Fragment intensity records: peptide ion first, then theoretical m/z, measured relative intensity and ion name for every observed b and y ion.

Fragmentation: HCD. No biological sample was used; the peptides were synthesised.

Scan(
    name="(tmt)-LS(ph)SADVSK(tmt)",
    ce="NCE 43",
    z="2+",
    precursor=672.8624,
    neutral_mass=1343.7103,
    mz_values=[343.254, 376.276, 463.308, 562.376, 677.403, 748.440, 835.472],
    intensity_values=[0.630, 1.000, 0.710, 0.650, 0.180, 0.120, 0.130],
    ann=["b1+", "y1+", "y2+", "y3+", "y4+", "y5+", "y6+"]
)

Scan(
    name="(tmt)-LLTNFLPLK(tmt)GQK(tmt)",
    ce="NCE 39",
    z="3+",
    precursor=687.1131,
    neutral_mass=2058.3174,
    mz_values=[343.254, 376.276, 456.338, 459.810, 504.334, 516.352, 557.386, 561.356, 564.879, 621.421, 671.429, 694.955, 749.992, 751.977, 778.502, 802.500, 818.497, 842.532, 859.042, 918.614, 931.581, 1031.698, 1128.750, 1141.718, 1241.835],
    intensity_values=[0.680, 0.330, 0.400, 0.160, 0.060, 0.030, 0.220, 0.480, 1.000, 0.250, 0.590, 0.170, 0.180, 0.140, 0.040, 0.250, 0.470, 0.090, 0.230, 0.120, 0.340, 0.050, 0.430, 0.020, 0.040],
    ann=["b1+", "y1+", "b2+", "y4++", "y2+", "y5++", "b3+", "y3+", "y6++", "y7++", "b4+", "y8++", "b9++", "y9++", "b10++", "y10++", "b5+", "b11++", "y11++", "y4+", "b6+", "y5+", "y6+", "b8+", "y7+"]
)

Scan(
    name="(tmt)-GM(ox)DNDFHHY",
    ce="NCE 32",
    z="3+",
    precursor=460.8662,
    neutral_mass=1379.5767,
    mz_values=[182.081, 228.603, 287.192, 302.137, 319.140, 359.651, 416.672, 434.227, 456.199, 531.729, 549.254, 603.267, 663.297, 718.294, 778.324, 832.337, 925.392, 947.364, 1062.451],
    intensity_values=[0.370, 0.070, 0.540, 0.390, 1.000, 0.110, 0.040, 0.360, 0.610, 0.050, 0.400, 0.300, 0.140, 0.320, 0.280, 0.040, 0.130, 0.030, 0.080],
    ann=["y1+", "y3++", "b1+", "y4++", "y2+", "y5++", "y6++", "b2+", "y3+", "b7++", "b3+", "y4+", "b4+", "y5+", "b5+", "y6+", "b6+", "y7+", "b7+"]
)

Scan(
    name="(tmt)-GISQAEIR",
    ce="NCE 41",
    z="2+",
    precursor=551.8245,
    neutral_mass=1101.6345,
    mz_values=[175.119, 287.192, 288.203, 400.276, 417.246, 487.308, 488.283, 615.366, 686.403, 703.373, 815.446, 816.457],
    intensity_values=[0.630, 0.210, 1.000, 0.230, 0.010, 0.210, 0.050, 0.580, 0.510, 0.130, 0.650, 0.150],
    ann=["y1+", "b1+", "y2+", "b2+", "y3+", "b3+", "y4+", "b4+", "b5+", "y6+", "b6+", "y7+"]
)

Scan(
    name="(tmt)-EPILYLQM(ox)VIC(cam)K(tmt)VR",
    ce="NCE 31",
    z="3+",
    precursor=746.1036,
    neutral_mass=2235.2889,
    mz_values=[175.119, 274.187, 359.213, 396.242, 452.784, 456.266, 502.318, 569.350, 575.836, 639.865, 682.434, 777.939, 791.476, 834.481, 845.497, 904.560, 939.549, 958.581, 1003.628, 1031.596, 1086.640, 1150.664, 1278.722],
    intensity_values=[0.240, 0.030, 1.000, 0.030, 0.030, 0.030, 0.040, 0.120, 0.040, 0.060, 0.330, 0.050, 0.160, 0.060, 0.380, 0.150, 0.590, 0.160, 0.100, 0.110, 0.200, 0.040, 0.030],
    ann=["y1+", "y2+", "b1+", "y4++", "y5++", "b2+", "y6++", "b3+", "y7++", "y8++", "b4+", "y10++", "y4+", "y11++", "b5+", "y5+", "y13++", "b6+", "y6+", "b13++", "b7+", "y7+", "y8+"]
)

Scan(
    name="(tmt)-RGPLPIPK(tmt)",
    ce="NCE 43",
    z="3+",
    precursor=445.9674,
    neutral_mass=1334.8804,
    mz_values=[193.639, 222.150, 237.168, 270.676, 327.218, 375.745, 376.276, 386.271, 432.287, 443.293, 473.328, 540.346, 586.413, 653.430, 683.465, 750.482, 863.566],
    intensity_values=[0.050, 0.110, 0.080, 0.110, 0.180, 0.400, 0.360, 0.080, 0.030, 0.020, 1.000, 0.040, 0.030, 0.140, 0.030, 0.030, 0.020],
    ann=["b1++", "b2++", "y2++", "b3++", "b4++", "b5++", "y1+", "b1+", "b6++", "b2+", "y2+", "b3+", "y3+", "b4+", "y4+", "b5+", "b6+"]
)

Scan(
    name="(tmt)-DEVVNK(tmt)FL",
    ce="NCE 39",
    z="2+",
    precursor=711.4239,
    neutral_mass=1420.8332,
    mz_values=[345.197, 474.240, 572.342, 573.308, 636.428, 645.877, 672.377, 750.471, 786.419, 849.540, 948.608, 1077.651],
    intensity_values=[1.000, 0.230, 0.070, 0.160, 0.090, 0.060, 0.110, 0.110, 0.060, 0.070, 0.030, 0.130],
    ann=["b1+", "b2+", "b6++", "b3+", "y3+", "b7++", "b4+", "y4+", "b5+", "y5+", "y6+", "y7+"]
)

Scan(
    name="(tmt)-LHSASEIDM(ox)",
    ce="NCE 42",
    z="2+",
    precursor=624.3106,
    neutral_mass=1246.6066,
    mz_values=[166.053, 281.080, 319.695, 343.254, 363.211, 427.732, 480.313, 567.345, 638.382, 725.414, 854.457, 967.541],
    intensity_values=[1.000, 0.560, 0.250, 0.650, 0.270, 0.090, 0.760, 0.590, 0.510, 0.510, 0.520, 0.050],
    ann=["y1+", "y2+", "b4++", "b1+", "b5++", "b6++", "b2+", "b3+", "b4+", "b5+", "b6+", "b7+"]
)

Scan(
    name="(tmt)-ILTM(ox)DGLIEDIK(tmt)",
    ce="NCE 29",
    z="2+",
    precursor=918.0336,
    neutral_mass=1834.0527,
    mz_values=[343.254, 376.276, 456.338, 489.360, 557.386, 604.387, 704.421, 733.429, 819.448, 846.513, 876.470, 959.597, 989.554, 1016.619, 1102.638, 1131.646, 1231.681, 1278.681, 1346.708, 1379.729, 1459.792, 1492.813],
    intensity_values=[0.442, 0.325, 0.299, 1.000, 0.143, 0.182, 0.039, 0.208, 0.480, 0.156, 0.039, 0.039, 0.104, 0.636, 0.117, 0.117, 0.078, 0.065, 0.403, 0.117, 0.091, 0.143],
    ann=["b1+", "y1+", "b2+", "y2+", "b3+", "y3+", "b4+", "y4+", "b5+", "y5+", "b6+", "y6+", "b7+", "y7+", "b8+", "y8+", "b9+", "y9+", "b10+", "y10+", "b11+", "y11+"]
)

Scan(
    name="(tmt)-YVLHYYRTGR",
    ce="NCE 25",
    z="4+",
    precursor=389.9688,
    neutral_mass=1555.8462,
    mz_values=[175.119, 232.140, 318.163, 326.680, 333.188, 355.858, 371.726, 388.881, 393.234, 408.212, 408.896, 453.258, 476.741, 489.289, 492.302, 533.283, 534.789, 582.817, 605.386, 652.353, 742.445, 815.416],
    intensity_values=[0.100, 0.020, 0.400, 0.130, 0.040, 0.060, 0.100, 0.020, 0.350, 1.000, 0.020, 0.020, 0.990, 0.020, 0.660, 0.200, 0.010, 0.060, 0.440, 0.010, 0.020, 0.020],
    ann=["y1+", "y2+", "y7+++", "y5++", "y3+", "y8+++", "b4++", "y9+++", "b1+", "y6++", "b7+++", "b5++", "y7++", "y4+", "b2+", "y8++", "b6++", "y9++", "b3+", "y5+", "b4+", "y6+"]
)

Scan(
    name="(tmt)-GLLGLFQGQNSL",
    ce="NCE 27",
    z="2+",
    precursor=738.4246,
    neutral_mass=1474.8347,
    mz_values=[132.102, 219.134, 287.192, 333.177, 400.276, 461.235, 513.360, 518.257, 570.381, 646.315, 683.465, 793.384, 830.534, 958.592, 963.489, 1015.614, 1076.573, 1143.672, 1257.715],
    intensity_values=[0.010, 0.130, 0.010, 0.210, 0.130, 0.070, 0.250, 0.130, 0.170, 0.150, 1.000, 0.090, 0.830, 0.790, 0.020, 0.230, 0.020, 0.460, 0.060],
    ann=["y1+", "y2+", "b1+", "y3+", "b2+", "y4+", "b3+", "y5+", "b4+", "y6+", "b5+", "y7+", "b6+", "b7+", "y9+", "b8+", "y10+", "b9+", "b10+"]
)

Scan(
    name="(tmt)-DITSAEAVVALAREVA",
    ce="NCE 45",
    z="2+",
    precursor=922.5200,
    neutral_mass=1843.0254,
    mz_values=[345.197, 458.281, 474.267, 545.304, 559.329, 646.361, 658.388, 717.398, 729.425, 828.494, 846.441, 917.478, 927.562, 998.599, 1016.546, 1115.615, 1198.679, 1285.711, 1499.843],
    intensity_values=[1.000, 0.150, 0.070, 0.090, 0.140, 0.150, 0.050, 0.150, 0.050, 0.070, 0.320, 0.420, 0.040, 0.090, 0.180, 0.060, 0.050, 0.050, 0.040],
    ann=["b1+", "b2+", "y4+", "y5+", "b3+", "b4+", "y6+", "b5+", "y7+", "y8+", "b6+", "b7+", "y9+", "y10+", "b8+", "b9+", "y12+", "y13+", "y15+"]
)

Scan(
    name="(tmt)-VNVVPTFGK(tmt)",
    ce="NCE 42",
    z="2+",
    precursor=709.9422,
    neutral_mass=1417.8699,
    mz_values=[329.239, 376.276, 433.297, 439.271, 443.282, 542.350, 580.366, 641.418, 681.413, 778.466, 839.519, 877.534, 976.603, 986.587, 1090.646],
    intensity_values=[0.380, 0.180, 0.330, 0.010, 1.000, 0.720, 0.190, 0.340, 0.090, 0.670, 0.020, 0.090, 0.010, 0.010, 0.020],
    ann=["b1+", "y1+", "y2+", "y6++", "b2+", "b3+", "y3+", "b4+", "y4+", "y5+", "b6+", "y6+", "y7+", "b7+", "y8+"]
)

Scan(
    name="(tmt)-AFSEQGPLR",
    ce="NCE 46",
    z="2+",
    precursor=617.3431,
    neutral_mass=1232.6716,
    mz_values=[175.119, 288.203, 301.207, 385.256, 442.277, 448.276, 535.308, 570.336, 664.350, 699.378, 786.410, 792.409, 849.430, 933.479],
    intensity_values=[1.000, 0.030, 0.670, 0.120, 0.230, 0.540, 0.580, 0.320, 0.650, 0.070, 0.130, 0.320, 0.360, 0.120],
    ann=["y1+", "y2+", "b1+", "y3+", "y4+", "b2+", "b3+", "y5+", "b4+", "y6+", "y7+", "b5+", "b6+", "y8+"]
)